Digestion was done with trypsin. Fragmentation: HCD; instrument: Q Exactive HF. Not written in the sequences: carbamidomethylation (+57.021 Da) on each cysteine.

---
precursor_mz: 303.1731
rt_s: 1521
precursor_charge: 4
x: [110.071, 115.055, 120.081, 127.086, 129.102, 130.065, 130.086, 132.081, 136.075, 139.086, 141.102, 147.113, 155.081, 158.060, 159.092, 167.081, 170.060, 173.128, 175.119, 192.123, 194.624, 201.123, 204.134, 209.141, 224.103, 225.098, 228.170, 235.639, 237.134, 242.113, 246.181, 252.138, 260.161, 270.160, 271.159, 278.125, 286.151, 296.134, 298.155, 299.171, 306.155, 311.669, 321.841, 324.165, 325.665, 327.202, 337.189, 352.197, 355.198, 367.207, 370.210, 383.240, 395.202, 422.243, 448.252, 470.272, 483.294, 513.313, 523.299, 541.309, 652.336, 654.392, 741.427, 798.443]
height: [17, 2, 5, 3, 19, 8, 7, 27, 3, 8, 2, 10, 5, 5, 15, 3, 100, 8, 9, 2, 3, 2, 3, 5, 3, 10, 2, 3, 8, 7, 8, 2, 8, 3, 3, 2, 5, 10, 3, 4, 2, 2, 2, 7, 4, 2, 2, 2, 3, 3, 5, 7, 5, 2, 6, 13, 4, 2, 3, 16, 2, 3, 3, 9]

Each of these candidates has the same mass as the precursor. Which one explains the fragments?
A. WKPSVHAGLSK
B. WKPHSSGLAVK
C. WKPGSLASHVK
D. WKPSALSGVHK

C fits best.

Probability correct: 0.99
Fragment assignments: 147.113 y1, 246.181 y2, 383.240 y3, 192.123 y3^2, 470.272 y4, 235.639 y4^2, 541.309 y5, 271.159 y5^2, 654.392 y6, 741.427 y7, 798.443 y8, 448.252 y9^2, 299.171 y9^3, 355.198 b10^3, 129.102 y1-H2O, 130.086 y1-NH3, 228.170 y2-H2O, 523.299 y5-H2O, 298.155 b2-NH3, 224.103 int(PGS-H2O), 242.113 int(PGS), 278.125 int(ASH-H2O), 296.134 int(ASH), 306.155 int(SHV-H2O), 324.165 int(SHV), 370.210 int(KPGS), 395.202 int(ASHV), 110.071 H immonium, 159.092 W immonium